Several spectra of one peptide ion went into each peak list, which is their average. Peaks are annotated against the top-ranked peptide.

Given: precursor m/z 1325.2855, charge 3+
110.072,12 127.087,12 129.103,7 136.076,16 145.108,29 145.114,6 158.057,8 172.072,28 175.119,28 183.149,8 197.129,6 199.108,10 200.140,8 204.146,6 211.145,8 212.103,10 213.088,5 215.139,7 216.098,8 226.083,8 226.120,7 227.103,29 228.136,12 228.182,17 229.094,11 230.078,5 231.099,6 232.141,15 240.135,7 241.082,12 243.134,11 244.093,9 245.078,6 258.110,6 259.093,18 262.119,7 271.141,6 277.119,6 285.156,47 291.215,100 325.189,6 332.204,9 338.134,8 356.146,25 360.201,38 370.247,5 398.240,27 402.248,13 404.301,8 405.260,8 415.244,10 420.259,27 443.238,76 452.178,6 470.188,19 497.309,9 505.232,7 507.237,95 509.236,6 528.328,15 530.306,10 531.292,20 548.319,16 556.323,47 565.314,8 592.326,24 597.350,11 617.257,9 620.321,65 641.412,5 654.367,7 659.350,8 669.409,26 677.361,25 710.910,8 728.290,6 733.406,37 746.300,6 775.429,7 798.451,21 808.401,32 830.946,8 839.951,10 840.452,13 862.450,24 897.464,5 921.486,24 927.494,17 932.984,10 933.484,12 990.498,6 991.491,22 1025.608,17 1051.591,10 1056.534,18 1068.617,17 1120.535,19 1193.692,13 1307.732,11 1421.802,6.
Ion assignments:
y1	291.22
y2	420.26
y3	548.32
y4	677.36
y5	808.40
y6	921.49
y7	1193.69
y7++	597.35
y8	1307.73
y8++	654.37
y9++	710.91
y10++	775.43
y11++	839.95
y12++	897.46
y13++	932.98
y14++	990.50
b1	232.14
b2	360.20
b3	507.24
b4	620.32
b5	733.41
b6	862.45
b7	991.49
b8	1120.54
y2-H2O	402.25
y3-H2O	530.31
y3-NH3	531.29
y4-H2O	659.35
y11-H2O++	830.95
b3-CH4SO	443.24
b4-CH4SO	556.32
b5-CH4SO	669.41
b6-CH4SO	798.45
b7-CH4SO	927.49
b8-CH4SO	1056.53
a1	204.15
a2	332.20
a4	592.33
EP-CO internal	199.11
LN-CO internal	200.14
LE-CO internal	215.14
EN-CO internal	216.10
EN-H2O internal	226.08
EP internal	227.10
LN internal	228.14
EE-CO internal	231.10
EE-H2O internal	241.08
LE internal	243.13
EN internal	244.09
ED internal	245.08
EQ internal	258.11
EE internal	259.09
NF internal	262.12
FE internal	277.12
EEP-H2O internal	338.13
EEP internal	356.15
PEEN internal	470.19
PEENF internal	617.26
PEENFE internal	746.30
tag ion	145.11
y11++ 13C	840.45
y13++ 13C	933.48
Top hit: [iTRAQ4plex]-SQM[Oxidation]ILEEEPEENFEEDADEELNK[iTRAQ4plex]LMEQEK[iTRAQ4plex] [99%]
Mods: an iTRAQ 4-plex tag on the N-terminus, oxidation on M3, an iTRAQ 4-plex tag on K23 and an iTRAQ 4-plex tag on K29
Explained intensity: 74%
Bond coverage: 22 of 28

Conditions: Organism of origin: Plasmodium falciparum. Note that fragmentation was by HCD.